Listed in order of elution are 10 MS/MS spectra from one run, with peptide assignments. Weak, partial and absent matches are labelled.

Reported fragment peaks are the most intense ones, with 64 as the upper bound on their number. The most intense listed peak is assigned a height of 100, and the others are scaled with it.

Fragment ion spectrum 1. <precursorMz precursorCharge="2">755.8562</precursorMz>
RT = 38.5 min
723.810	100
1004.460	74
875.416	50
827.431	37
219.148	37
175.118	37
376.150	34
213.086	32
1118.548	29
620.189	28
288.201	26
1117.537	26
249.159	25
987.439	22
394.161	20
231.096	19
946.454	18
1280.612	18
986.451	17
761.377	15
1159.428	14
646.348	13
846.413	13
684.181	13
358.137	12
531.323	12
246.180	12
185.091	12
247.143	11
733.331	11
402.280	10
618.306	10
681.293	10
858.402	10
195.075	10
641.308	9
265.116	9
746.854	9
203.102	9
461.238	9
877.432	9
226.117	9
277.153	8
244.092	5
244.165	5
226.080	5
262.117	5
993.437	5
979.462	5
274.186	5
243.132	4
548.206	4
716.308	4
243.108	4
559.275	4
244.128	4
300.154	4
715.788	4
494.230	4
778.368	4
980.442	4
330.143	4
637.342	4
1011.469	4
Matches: unassigned

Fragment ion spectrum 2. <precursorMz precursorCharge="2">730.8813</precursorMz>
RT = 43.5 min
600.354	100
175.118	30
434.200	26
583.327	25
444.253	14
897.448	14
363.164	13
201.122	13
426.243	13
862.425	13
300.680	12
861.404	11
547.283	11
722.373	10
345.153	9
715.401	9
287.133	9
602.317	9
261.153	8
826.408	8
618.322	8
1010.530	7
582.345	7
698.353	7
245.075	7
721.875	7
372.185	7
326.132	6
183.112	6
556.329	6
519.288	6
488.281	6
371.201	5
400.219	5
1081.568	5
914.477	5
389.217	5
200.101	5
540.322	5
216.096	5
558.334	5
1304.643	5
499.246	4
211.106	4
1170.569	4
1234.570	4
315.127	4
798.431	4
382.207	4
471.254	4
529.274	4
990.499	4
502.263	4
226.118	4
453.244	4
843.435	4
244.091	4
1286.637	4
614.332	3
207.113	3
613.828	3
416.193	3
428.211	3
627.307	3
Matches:
* FSQALAQDPATRR	0.99
Calculated monoisotopic mass: 1459.7532 Da | Matched intensity: 67%
What each peak is:
175.118  y1
200.101  internal QA
207.113  a2
216.096  internal SQ
244.091  internal QD
287.133  internal SQA
315.127  internal AQD
345.153  b3-H2O
363.164  b3
400.219  internal SQAL
416.193  b4-H2O
426.243  internal PATR
428.211  internal LAQD
434.200  b4
519.288  a5
529.274  b5-H2O
547.283  b5
582.345  y5-H2O
583.327  y5-NH3
600.354  y5
613.828  y11++
614.332  y11++ iso1
618.322  b6
698.353  y6-NH3
721.875  precursor-H2O++
722.373  precursor-H2O++ iso1
826.408  y7-NH3
843.435  y7
861.404  b8
897.448  y8-NH3
914.477  y8
1010.530  y9-NH3
1081.568  y10-NH3
1286.637  b12
Apparently also in the isolation window: EVDEQM[+15.9949]INVQNK/2 at m/z 731.84, with y2 261.153, y4 488.281, y5 602.317, y6 715.401, y8 990.499, y10 1234.570

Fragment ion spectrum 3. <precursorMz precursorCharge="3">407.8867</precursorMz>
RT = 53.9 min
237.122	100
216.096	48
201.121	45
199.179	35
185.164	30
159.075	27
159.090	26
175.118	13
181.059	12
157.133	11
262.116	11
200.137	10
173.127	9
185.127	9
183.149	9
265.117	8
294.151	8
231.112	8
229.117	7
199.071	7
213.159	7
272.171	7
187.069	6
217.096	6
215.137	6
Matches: none found

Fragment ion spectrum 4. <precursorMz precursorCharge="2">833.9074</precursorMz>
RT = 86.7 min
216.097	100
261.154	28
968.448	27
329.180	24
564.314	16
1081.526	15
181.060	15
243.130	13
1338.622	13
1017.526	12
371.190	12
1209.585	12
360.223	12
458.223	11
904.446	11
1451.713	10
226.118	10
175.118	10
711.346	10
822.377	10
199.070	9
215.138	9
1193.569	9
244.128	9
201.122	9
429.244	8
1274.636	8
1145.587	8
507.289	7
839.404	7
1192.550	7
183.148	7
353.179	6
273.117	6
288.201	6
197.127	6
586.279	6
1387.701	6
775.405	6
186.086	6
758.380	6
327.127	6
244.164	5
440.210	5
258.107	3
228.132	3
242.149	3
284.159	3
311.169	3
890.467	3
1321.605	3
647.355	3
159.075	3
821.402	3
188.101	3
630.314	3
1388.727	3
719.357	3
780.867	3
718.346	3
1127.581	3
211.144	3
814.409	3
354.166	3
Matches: unassigned

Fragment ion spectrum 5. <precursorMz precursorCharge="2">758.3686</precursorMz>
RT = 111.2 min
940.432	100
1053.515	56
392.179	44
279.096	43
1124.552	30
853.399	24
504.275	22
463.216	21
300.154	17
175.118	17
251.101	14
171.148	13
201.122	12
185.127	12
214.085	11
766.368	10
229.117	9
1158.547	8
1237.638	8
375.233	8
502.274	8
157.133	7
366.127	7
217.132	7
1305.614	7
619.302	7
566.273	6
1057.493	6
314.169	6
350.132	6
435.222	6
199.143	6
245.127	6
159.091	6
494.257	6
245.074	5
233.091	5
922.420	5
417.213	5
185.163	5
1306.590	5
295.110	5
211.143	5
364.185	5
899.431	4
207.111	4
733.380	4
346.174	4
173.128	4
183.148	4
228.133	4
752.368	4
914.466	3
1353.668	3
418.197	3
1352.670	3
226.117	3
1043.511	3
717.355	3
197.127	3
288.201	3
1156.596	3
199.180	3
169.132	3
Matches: no confident match

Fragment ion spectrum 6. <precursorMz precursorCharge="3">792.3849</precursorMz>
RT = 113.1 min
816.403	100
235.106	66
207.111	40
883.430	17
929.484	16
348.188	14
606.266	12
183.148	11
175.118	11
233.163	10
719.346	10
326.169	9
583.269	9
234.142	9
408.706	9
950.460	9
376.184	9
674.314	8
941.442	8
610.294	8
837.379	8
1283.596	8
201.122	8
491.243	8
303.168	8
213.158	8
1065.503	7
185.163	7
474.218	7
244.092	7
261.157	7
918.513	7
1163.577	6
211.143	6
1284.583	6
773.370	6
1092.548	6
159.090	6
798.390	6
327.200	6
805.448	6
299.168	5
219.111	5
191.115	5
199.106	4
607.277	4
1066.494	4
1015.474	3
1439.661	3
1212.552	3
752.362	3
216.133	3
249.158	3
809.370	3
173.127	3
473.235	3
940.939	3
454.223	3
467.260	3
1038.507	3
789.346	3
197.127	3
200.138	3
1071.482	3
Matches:
* YALFDPTKEM[+15.9949]AYIPLDQESK	0.99
Calculated monoisotopic mass: 2374.1403 Da | Matched intensity: 73%
What each peak is:
183.148  internal IP-CO
199.106  internal PT
207.111  a2
211.143  internal IP
216.133  y2-H2O
233.163  internal LF-CO
234.142  y2
235.106  b2
244.092  internal DQ
261.157  internal LF
326.169  internal PLD
327.200  internal PTK
348.188  b3
376.184  internal LFD
408.706  y7++
454.223  internal PLDQ
473.235  y4-H2O
474.218  y4-NH3
491.243  y4
583.269  internal PLDQE
606.266  y5
674.314  internal PTKEM[+15.9949]A
719.346  y6
798.390  y7-H2O
816.403  y7
883.430  y15++
929.484  y8
940.939  y16++
1065.503  b9
1092.548  y9
1163.577  y10
1212.552  b10
1283.596  b11
1439.661  y12

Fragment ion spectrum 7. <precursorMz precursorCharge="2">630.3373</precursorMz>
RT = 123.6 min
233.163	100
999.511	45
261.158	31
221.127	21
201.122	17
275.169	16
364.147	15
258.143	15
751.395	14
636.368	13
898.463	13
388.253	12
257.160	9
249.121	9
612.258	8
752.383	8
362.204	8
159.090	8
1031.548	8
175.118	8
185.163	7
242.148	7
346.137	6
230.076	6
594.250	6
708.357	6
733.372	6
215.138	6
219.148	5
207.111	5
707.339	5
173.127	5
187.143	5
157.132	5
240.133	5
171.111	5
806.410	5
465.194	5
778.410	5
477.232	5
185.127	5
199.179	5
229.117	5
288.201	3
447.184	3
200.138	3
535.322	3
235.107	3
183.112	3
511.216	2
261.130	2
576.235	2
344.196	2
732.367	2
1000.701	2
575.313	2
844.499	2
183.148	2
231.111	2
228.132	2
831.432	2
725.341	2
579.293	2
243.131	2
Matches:
* FITFDTFIQK	0.98
Calculated monoisotopic mass: 1258.6598 Da | Matched intensity: 68%
What each peak is:
187.143  internal IT-CO
215.138  internal IT
221.127  internal TF-CO
231.111  internal TF-H2O
233.163  a2
242.148  internal IQ
249.121  internal TF
257.160  y2-H2O
258.143  y2-NH3
261.158  b2
275.169  y2
344.196  b3-H2O
346.137  internal TFD-H2O
362.204  b3
364.147  internal TFD
388.253  y3
465.194  internal TFDT
477.232  internal ITFD
511.216  internal FDTF
535.322  y4
636.368  y5
707.339  b6-H2O
725.341  b6
751.395  y6
898.463  y7
999.511  y8

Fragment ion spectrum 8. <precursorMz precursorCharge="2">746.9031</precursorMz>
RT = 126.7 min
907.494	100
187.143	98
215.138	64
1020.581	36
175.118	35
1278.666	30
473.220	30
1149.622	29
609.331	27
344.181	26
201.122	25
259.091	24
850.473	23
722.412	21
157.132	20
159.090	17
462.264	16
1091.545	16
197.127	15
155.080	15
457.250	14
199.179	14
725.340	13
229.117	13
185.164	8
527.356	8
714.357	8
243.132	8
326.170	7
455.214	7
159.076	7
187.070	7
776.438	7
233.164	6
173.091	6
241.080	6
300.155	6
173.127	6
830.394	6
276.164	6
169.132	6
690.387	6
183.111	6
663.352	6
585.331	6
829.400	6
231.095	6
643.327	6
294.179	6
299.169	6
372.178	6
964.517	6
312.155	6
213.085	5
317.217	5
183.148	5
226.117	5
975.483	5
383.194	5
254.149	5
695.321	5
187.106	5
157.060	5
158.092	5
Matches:
* TLEEIGQIFSVTR	0.99
Calculated monoisotopic mass: 1491.7933 Da | Matched intensity: 71%
What each peak is:
158.092  y1-NH3
173.127  internal VT-CO
175.118  y1
183.111  internal VT-H2O
187.106  internal SV
187.143  a2
197.127  b2-H2O
201.122  internal VT
215.138  b2
231.095  internal EE-CO
241.080  internal EE-H2O
243.132  internal LE
259.091  internal EE
276.164  y2
299.169  internal IGQ
300.155  internal EIG
326.170  b3-H2O
344.181  b3
455.214  b4-H2O
462.264  y4
473.220  b4
609.331  y5
643.327  b6
722.412  y6
850.473  y7
907.494  y8
1020.581  y9
1149.622  y10
1278.666  y11

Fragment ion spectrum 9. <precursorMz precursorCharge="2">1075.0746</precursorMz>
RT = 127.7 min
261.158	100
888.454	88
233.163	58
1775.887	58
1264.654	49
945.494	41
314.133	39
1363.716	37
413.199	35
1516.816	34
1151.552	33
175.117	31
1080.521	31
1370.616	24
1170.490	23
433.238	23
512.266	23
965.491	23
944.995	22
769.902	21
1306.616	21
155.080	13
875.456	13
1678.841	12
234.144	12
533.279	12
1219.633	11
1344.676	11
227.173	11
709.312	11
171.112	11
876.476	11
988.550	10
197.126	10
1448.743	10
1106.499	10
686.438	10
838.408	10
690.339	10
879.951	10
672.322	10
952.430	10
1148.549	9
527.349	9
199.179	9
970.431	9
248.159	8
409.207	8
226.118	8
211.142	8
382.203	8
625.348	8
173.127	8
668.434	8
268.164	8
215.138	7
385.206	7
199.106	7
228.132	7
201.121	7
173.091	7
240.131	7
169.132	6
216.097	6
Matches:
* FILPTDVVLADKFAADANTK	0.99
Calculated monoisotopic mass: 2148.1467 Da | Matched intensity: 63%
What each peak is:
171.112  internal PT-CO
199.106  internal PT
199.179  internal IL-CO
211.142  internal LP
216.097  internal NT
227.173  internal IL
233.163  a2
248.159  y2
261.158  b2
314.133  internal PTD
413.199  internal PTDV
433.238  y4
512.266  internal PTDVV
625.348  internal PTDVVL
672.322  y7-H2O
690.339  y7
879.951  y17-NH3++
888.454  y17++
944.995  y18++
945.494  y18++ iso1
965.491  y9
1080.521  y10
1151.552  y11
1264.654  y12
1363.716  y13
1678.841  y16
1775.887  y17

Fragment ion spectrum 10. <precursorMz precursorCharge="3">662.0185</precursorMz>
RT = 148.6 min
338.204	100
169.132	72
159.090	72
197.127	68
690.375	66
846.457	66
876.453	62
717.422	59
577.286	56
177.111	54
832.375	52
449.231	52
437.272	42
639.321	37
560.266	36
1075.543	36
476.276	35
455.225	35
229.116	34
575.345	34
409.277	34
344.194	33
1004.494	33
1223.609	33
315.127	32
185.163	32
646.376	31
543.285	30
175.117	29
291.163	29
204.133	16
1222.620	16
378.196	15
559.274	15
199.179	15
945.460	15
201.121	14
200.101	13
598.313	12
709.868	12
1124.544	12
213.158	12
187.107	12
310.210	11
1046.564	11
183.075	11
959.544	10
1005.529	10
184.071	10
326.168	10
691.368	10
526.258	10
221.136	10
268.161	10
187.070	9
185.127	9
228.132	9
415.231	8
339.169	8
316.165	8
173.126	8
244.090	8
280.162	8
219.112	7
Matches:
* [-17.0265]-QILVEPVFAQWIQASSGK	0.90
Calculated monoisotopic mass: 1983.0466 Da | Matched intensity: 54%
What each peak is:
159.090  imm. W
185.163  internal LV-CO
187.107  y2-NH3
197.127  a2
200.101  internal AQ
201.121  internal VE-CO
204.133  y2
213.158  internal LV
219.112  internal FA
229.116  internal VE
291.163  y3
310.210  a3
326.168  internal VEP
338.204  b3
344.194  internal PVF
378.196  y4
409.277  a4
415.231  internal PVFA
437.272  b4
449.231  y5
543.285  internal PVFAQ
559.274  y6-H2O
560.266  y6-NH3
577.286  y6
690.375  y7
709.868  y13++
876.453  y8
1075.543  y10
1222.620  y11

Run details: The proteins had been digested by trypsin. Spectra were acquired on Q Exactive.